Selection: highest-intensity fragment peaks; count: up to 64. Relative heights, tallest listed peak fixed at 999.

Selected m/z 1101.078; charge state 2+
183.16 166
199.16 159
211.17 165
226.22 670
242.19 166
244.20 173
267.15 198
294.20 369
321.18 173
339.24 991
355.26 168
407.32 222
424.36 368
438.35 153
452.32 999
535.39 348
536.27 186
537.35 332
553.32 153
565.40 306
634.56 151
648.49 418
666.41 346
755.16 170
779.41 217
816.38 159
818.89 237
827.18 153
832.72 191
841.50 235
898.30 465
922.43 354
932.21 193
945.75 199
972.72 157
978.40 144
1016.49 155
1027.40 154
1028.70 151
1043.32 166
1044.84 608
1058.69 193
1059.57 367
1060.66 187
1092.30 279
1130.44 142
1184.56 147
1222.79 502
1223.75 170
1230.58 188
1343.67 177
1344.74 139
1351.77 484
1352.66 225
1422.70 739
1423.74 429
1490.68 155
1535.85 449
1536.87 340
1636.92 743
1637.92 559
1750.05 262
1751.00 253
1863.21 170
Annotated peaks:
- y2 +FK, 294.20
- y3 +I, 407.32
- y7, 922.43
- y8 +H, 1059.57
- y9 +Y, 1222.79
- y10 +E, 1351.77
- y11 +A, 1422.70
- y12 +L, 1535.85
- y13 +T, 1636.92
- y13²⁺, 818.89
- y14 +L, 1750.05
- y15²⁺ +L, 932.21
- y17²⁺ +PQ, 1044.84
- b2 +LP, 211.17
- b3 +Q, 339.24
- b4 +L, 452.32
- b5 +L, 565.40
- b6 +T, 666.41
- b7 +L, 779.41
- b3-H2O, 321.18
- b6-H2O, 648.49
- b8-H2O, 832.72
- a2, 183.16
- a4, 424.36
- parent-H2O²⁺, 1092.30
- y8 iso1, 1060.66
- y9 iso1, 1223.75
- y10 iso1, 1352.66
- y11 iso1, 1423.74
- y13 iso1, 1637.92
- y14 iso1, 1751.00
Best candidate: LPQLLTLAEYHEQEEIFK
How sure: 99%
Formula: C102H157N23O31; Calculated mass: 2200.1416 Da; Neutral mass: 2200.141 Da; Cleavage: one end was not made by the enzyme; Order not shown by the fragments: E12-E15, F17-K18

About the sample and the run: The sample was obtained from Homo sapiens. The sample: strain: HEK293T; material: cells; treatment: tandem affinity purification with SFB-TLK1 bait; extract: streptavidin and S-protein affinity purified complexes. Digestion enzyme: trypsin. Mass spectrometer used: Orbitrap Fusion Lumos. Low-resolution MS/MS; allow 0.5 m/z on fragment masses.